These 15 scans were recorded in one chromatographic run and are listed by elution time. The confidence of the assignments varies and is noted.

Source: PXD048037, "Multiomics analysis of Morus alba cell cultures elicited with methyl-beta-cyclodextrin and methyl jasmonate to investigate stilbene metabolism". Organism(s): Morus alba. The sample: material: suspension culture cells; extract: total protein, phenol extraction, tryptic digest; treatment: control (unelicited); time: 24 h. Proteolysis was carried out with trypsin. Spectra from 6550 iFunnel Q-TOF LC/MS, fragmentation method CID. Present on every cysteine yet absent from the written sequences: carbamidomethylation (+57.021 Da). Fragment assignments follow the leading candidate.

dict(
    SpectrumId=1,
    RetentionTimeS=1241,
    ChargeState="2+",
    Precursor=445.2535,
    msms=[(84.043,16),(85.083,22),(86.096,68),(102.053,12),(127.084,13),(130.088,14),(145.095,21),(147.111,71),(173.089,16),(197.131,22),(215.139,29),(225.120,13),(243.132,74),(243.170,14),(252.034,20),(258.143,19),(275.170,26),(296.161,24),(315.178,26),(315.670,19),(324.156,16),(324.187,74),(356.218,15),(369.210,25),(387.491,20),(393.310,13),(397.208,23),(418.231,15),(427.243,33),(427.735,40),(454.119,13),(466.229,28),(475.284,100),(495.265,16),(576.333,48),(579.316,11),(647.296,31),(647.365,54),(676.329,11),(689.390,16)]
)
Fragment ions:
* 475.284 = y4
* 243.132 = b2
* 324.187 = y6++
* 147.111 = y1
* 86.096 = Imm-L/I
* 647.365 = y6
* 576.333 = y5
* 215.139 = a2
* 275.170 = y2
* 315.178 = y6-H2O++
* 296.161 = b3-H2O
* 397.208 = b4-H2O
* 145.095 = int. AT-CO
* 315.670 = y6-NH3++
* 258.143 = y2-NH3
* 84.043 = Imm-E-H2O
* 173.089 = int. AT
* 130.088 = y1-NH3
* 225.120 = b2-H2O
* 102.053 = a1
Best match: ELATSIQK
Conf.: very likely
Modified residues: none
Calculated monoisotopic mass: 888.4916 Da
Explained intensity: 65%

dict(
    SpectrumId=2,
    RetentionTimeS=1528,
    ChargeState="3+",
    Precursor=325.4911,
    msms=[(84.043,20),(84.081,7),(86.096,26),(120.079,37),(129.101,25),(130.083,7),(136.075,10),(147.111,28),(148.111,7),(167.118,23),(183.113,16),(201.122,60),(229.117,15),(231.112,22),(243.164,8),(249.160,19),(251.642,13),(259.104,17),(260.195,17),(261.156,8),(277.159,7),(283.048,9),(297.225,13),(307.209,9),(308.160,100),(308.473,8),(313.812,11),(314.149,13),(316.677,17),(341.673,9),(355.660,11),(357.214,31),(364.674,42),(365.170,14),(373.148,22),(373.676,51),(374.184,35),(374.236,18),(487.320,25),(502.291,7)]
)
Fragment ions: no assignments
Best match: unassigned

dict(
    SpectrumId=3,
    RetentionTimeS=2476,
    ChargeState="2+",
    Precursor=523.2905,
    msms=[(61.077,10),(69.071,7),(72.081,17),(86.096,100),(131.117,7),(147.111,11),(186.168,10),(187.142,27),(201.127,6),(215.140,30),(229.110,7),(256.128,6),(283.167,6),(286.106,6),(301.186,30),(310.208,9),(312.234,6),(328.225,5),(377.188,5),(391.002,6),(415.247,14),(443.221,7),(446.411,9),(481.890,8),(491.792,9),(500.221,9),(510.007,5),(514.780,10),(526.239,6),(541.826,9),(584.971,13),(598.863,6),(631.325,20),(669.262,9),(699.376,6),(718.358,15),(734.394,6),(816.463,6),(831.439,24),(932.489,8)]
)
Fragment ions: no assignments
Best match: no confident match

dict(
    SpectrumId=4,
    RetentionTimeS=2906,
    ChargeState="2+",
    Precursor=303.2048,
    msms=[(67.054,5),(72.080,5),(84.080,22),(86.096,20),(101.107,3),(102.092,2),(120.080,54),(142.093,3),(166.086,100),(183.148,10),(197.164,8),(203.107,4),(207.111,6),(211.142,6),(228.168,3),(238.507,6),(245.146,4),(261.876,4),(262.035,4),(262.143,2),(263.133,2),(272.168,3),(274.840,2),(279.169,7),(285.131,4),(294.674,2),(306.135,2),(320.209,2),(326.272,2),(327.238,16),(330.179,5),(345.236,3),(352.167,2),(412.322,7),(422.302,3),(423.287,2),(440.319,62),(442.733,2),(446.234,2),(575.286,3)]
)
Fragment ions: no assignments
Best match: no reliable match

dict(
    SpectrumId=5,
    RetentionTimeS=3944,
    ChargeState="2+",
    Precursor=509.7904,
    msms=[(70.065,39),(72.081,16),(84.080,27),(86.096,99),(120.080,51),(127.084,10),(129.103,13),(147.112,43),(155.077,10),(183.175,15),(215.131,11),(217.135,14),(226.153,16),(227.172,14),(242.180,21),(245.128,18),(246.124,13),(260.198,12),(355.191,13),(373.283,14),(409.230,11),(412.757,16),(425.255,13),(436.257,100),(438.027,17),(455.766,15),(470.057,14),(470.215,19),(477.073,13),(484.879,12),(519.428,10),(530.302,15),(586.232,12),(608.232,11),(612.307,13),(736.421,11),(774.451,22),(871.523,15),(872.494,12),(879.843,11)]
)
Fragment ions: no assignments
Best match: no peptide assigned

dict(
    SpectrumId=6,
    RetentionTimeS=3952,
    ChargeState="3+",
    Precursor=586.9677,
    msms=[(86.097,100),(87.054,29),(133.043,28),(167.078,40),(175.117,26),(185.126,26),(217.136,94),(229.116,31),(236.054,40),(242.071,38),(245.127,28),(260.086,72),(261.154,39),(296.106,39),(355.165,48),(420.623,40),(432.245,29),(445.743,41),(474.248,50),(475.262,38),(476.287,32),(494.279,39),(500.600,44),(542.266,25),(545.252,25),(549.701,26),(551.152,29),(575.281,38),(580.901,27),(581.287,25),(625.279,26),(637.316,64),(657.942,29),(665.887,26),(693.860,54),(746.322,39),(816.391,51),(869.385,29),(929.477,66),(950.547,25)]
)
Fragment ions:
* 86.097 = Imm-L/I
* 260.086 = b3
* 637.316 = y10++
* 693.860 = y11++
* 355.165 = b4-H2O
* 500.600 = y12+++
* 242.071 = b3-H2O
* 133.043 = Imm-C(cam)
* 175.117 = y1
* 581.287 = prec-NH3+++
* 950.547 = y8
Best match: DGSLLCYPVVETIHR
Conf.: very likely
Modified residues: only the fixed ones
Calculated monoisotopic mass: 1757.8771 Da
Explained intensity: 33%

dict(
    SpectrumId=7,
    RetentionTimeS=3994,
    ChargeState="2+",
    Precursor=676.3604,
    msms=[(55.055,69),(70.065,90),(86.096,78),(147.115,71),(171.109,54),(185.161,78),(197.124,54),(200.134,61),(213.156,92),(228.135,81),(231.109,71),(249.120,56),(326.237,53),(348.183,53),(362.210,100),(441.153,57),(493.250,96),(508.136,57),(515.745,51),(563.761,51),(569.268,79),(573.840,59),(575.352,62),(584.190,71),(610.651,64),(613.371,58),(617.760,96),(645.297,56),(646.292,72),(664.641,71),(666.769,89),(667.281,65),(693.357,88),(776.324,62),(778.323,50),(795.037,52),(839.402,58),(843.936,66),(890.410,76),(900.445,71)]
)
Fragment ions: no assignments
Best match: not identified

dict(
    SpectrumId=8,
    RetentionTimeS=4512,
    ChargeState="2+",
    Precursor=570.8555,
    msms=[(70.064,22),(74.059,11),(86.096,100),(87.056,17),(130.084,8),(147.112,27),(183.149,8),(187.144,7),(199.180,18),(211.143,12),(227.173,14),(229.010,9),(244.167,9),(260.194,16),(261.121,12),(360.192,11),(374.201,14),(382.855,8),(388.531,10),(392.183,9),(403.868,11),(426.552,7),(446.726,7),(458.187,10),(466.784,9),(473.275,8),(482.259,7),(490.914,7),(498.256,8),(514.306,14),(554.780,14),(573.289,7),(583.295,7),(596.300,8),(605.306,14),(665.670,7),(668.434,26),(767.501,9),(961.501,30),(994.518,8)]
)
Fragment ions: no assignments
Best match: unassigned

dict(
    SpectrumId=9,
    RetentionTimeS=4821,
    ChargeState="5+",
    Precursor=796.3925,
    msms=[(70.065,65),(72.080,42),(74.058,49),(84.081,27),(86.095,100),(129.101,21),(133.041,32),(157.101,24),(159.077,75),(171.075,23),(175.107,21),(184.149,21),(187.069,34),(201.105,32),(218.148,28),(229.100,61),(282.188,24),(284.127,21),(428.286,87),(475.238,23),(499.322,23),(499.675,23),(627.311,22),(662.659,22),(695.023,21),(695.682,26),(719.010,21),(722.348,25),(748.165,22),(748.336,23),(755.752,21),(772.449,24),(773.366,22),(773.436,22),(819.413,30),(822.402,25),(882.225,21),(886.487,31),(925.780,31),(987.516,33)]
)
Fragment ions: no assignments
Best match: no confident match

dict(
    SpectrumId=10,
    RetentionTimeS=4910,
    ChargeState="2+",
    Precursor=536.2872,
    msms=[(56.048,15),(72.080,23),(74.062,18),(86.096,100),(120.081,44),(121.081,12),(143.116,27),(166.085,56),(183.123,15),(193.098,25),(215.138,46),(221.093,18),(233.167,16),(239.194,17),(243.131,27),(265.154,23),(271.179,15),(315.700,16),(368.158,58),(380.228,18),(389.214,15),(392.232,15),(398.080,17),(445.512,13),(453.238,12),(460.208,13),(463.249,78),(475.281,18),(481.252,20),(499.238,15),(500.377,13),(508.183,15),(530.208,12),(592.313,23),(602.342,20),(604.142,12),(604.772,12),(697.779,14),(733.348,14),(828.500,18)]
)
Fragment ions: no assignments
Best match: unidentified

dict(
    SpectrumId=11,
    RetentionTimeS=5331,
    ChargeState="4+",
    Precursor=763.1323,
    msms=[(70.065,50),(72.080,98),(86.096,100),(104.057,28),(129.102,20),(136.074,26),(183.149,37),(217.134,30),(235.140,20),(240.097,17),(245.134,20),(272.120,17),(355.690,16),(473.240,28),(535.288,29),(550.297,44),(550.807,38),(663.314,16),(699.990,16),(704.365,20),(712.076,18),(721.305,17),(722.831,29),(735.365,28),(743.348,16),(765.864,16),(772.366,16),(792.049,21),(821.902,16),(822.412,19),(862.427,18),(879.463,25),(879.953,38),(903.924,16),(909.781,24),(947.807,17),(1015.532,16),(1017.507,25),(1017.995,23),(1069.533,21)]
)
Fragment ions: no assignments
Best match: no peptide assigned

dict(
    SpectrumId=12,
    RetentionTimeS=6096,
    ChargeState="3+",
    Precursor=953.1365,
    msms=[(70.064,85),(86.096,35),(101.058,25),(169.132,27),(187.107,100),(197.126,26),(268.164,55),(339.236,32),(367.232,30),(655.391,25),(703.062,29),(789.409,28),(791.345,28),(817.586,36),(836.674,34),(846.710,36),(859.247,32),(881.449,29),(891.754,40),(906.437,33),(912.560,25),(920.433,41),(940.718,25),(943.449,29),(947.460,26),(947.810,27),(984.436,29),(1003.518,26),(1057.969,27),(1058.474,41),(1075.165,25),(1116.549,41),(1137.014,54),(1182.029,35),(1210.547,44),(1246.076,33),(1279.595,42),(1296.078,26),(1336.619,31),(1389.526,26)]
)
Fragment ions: no assignments
Best match: no peptide assigned

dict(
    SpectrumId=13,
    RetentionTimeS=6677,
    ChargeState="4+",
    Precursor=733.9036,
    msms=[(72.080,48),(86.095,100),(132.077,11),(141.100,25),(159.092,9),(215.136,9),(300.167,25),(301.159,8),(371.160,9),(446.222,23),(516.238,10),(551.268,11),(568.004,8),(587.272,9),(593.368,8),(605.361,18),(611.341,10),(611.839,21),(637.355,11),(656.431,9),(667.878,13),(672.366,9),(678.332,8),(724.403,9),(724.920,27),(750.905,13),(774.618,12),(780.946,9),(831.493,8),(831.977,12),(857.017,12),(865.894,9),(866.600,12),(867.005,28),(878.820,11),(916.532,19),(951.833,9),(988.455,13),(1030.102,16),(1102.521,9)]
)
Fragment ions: no assignments
Best match: no confident match

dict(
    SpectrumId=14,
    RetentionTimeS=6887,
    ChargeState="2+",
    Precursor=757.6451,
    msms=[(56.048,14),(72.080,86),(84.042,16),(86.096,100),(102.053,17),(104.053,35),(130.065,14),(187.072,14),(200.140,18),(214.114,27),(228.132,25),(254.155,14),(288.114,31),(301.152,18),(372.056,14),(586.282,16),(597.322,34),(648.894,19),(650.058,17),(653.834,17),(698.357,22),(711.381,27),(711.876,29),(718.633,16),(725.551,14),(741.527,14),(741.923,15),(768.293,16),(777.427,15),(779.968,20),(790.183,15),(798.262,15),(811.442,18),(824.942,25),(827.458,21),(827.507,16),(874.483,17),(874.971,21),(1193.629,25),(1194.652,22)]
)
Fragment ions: no assignments
Best match: no confident match

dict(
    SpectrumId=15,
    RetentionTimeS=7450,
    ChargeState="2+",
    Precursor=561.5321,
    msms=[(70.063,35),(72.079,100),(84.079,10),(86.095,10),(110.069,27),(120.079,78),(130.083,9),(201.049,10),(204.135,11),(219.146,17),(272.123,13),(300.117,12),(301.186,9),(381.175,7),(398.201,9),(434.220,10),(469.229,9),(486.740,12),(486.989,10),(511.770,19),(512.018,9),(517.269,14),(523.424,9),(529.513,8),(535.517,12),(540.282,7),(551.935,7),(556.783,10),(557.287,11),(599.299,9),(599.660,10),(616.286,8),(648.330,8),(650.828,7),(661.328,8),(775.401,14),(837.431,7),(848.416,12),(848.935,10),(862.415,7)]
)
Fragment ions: no assignments
Best match: no reliable match